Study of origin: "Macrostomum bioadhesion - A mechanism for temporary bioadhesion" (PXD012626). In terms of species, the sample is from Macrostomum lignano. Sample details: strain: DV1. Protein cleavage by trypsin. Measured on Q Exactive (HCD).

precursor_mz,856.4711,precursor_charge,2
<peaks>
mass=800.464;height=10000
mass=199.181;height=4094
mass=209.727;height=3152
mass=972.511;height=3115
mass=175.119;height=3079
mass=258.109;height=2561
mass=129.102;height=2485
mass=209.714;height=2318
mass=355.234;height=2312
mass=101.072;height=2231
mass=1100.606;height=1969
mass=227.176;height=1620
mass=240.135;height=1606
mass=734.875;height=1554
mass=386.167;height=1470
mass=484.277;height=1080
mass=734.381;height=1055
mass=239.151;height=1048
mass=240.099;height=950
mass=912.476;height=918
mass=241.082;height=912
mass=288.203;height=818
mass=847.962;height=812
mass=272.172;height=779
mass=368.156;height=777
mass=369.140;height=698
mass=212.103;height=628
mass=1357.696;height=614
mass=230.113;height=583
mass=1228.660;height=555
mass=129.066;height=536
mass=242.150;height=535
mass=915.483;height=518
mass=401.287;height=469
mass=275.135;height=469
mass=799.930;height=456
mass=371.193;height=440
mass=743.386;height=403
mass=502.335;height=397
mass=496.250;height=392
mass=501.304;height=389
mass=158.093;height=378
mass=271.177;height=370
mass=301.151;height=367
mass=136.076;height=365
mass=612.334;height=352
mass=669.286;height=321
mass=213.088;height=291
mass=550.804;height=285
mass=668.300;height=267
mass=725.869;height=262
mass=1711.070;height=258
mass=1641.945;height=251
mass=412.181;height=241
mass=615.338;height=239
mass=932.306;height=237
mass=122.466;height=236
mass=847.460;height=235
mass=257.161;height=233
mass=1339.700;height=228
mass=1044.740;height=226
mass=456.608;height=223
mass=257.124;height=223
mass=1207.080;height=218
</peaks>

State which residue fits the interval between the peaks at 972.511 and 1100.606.
Spacing 128.095 -> lysine (K), residue mass 128.095.

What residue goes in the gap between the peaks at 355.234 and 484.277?
It works out to 129.043, which fits glutamate (E) (residue mass 129.043).

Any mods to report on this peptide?
No, there is none to report.

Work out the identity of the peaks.
175.119 (y1); 288.203 (y2); 401.287 (y3); 502.335 (y4); 800.464 (y7); 915.483 (y8); 972.511 (y9); 1100.606 (y10); 550.804 (y10^2+); 1228.660 (y11); 1357.696 (y12); 743.386 (y13^2+); 799.930 (y14^2+); 227.176 (b2); 355.234 (b3); 484.277 (b4); 612.334 (b5); 912.476 (b8); 158.093 (y1-17); 271.177 (y2-17); 1339.700 (y12-18); 734.381 (y13-18^2+); 734.875 (y13-17^2+); 199.181 (a2); 847.460 (p-18^2+); 847.962 (p-17^2+); 212.103 (internal-PN); 213.088 (internal-DP); 230.113 (internal-QE-28); 240.099 (internal-QE-18); 242.150 (internal-IQ); 257.161 (internal-QK); 258.109 (internal-QE); 301.151 (internal-KGD); 368.156 (internal-QEQ-18); 371.193 (internal-IQE); 386.167 (internal-QEQ); 101.072 (immonium Q)

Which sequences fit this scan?
LIQEQKGDPNSTIIR, probability 0.99

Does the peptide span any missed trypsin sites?
1 (after K6).

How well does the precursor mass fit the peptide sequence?
Error in ppm: +0.7 (calculated m/z 856.4705).